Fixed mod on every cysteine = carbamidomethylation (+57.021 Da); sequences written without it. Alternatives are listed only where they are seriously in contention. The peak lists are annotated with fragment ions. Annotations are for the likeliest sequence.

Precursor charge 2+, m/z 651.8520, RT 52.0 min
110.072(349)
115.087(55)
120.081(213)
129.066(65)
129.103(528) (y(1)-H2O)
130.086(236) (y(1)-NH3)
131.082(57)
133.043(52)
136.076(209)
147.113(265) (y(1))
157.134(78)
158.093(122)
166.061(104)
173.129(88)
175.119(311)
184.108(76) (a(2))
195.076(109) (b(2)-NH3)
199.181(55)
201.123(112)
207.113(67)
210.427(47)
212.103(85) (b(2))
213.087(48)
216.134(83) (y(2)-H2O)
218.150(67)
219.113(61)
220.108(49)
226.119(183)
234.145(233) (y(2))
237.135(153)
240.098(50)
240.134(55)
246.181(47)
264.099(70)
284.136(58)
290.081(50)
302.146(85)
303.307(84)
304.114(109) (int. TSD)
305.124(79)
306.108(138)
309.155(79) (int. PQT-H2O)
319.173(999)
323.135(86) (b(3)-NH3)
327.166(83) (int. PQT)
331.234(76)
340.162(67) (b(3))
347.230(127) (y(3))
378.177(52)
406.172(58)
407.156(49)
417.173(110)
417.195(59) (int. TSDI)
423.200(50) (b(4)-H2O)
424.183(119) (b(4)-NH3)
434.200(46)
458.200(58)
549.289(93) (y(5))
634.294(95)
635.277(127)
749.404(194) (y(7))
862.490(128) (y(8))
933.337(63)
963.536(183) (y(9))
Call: NPQTLVTSDISK
Conf.: 99%
Close rivals: none
Molecular formula: C55H95N15O21; Calculated mass: 1301.6827 Da; Precursor mass error: +5.2 ppm; Matched intensity: 37%; Protein: Mucin-2 (Muc5b, E9Q5I3); Residues: 2935-2946; Neutral mass: 1301.689 Da; Stretches of unproven order: N1-P2, V6-T7, S8-D9

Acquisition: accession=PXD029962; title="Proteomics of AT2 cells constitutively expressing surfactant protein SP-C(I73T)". Biological source: Mus musculus. The protease here was trypsin. The measurements used Q Exactive HF as the mass spectrometer and HCD for fragmentation.